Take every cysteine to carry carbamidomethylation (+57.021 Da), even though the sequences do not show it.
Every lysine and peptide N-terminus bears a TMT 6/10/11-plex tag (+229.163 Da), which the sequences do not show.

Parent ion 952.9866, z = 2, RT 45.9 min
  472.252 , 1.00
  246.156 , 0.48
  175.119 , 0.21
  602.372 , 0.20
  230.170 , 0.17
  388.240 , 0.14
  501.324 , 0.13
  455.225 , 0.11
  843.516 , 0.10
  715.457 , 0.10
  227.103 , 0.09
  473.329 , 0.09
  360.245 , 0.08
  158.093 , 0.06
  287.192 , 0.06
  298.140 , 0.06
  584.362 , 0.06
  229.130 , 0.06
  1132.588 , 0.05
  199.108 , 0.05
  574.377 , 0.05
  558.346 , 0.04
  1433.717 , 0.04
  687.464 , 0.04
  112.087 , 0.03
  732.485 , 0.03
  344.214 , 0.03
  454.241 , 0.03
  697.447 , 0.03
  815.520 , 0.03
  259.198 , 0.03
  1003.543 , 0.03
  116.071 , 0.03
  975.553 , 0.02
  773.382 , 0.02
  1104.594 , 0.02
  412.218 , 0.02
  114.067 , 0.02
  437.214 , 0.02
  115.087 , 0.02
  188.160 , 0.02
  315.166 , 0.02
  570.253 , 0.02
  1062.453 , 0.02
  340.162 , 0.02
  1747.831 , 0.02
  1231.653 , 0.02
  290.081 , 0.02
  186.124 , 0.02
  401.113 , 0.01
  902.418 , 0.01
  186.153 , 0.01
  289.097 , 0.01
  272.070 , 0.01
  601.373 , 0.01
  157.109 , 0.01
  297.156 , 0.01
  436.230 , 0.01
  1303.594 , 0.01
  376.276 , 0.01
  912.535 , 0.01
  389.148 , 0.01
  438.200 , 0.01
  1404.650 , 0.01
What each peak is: 112.087: imm. R-NH3 | 157.109: y1-H2O | 158.093: y1-NH3 | 175.119: y1 | 199.108: internal-PE-CO | 227.103: internal-PE | 229.130: y2-NH3 | 230.170: whole tag | 246.156: y2 | 259.198: a1 | 272.070: internal-CE-H2O | 287.192: b1 | 289.097: internal-QC | 290.081: internal-CE | 298.140: internal-PEA | 360.245: a2 | 388.240: b2 | 389.148: internal-CEV | 454.241: y4-H2O | 455.225: y4-NH3 | 472.252: y4 | 473.329: a3 | 501.324: b3 | 570.253: y5-NH3 | 574.377: a4 | 584.362: b4-H2O | 602.372: b4 | 687.464: a5 | 697.447: b5-H2O | 715.457: b5 | 773.382: y7 | 815.520: a6 | 843.516: b6 | 902.418: y8 | 975.553: a7 | 1003.543: b7 | 1062.453: y9 | 1104.594: a8 | 1132.588: b8 | 1231.653: b9 | 1303.594: y11 | 1404.650: y12 | 1433.717: b11
Match: GTLTLQCEVSDPEAR (confidence 0.99)
Mods: only the fixed ones | Elemental formula: C76[13C]4H134N21[15N]O29S | From protein: Obscurin (Obscn, A2AAJ9) | Location: 3094-3108 | Taxon: Mus musculus | Precursor neutral mass: 1903.959 Da | Residues whose order the peaks leave open: S10-D11, P12-E13

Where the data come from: The sample originates from Mus musculus. The sample: material: skeletal muscle. The proteins had been digested by trypsin. Data were collected on Q Exactive HF.